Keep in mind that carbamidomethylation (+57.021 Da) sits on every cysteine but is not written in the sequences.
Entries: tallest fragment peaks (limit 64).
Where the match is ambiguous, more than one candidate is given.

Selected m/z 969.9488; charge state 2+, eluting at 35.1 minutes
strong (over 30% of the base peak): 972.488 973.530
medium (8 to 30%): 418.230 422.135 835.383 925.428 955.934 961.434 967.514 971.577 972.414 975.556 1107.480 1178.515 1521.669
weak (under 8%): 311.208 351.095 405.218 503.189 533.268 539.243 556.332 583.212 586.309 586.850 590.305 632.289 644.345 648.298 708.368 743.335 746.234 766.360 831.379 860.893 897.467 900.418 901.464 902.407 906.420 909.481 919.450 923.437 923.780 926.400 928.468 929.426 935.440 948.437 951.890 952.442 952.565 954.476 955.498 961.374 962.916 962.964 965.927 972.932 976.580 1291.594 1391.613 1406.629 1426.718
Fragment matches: y4 418.230 | y11 1107.480 | y12 1178.515 | y13 1291.594 | y14 1406.629 | b4 533.268 | b5 648.298 | b14 1521.669 | prec-NH3^2 961.434
Possible peptides:
1. YLQQDLADSASEAEPSSK 90%
Modifications: none
Theoretical neutral mass: 1937.8854 Da
Explained intensity: 16%
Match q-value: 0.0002
Observed mass: 1937.883 Da
Order taken from the database: Y1-Q4, D8-E14, P15-K18

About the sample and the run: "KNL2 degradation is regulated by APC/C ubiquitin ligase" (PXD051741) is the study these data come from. The sample was taken from Arabidopsis thaliana. Recorded for this sample: extract: IgG bead affinity purification, in-gel tryptic digest. Protease for the digest: trypsin. Note that the instrument was maXis.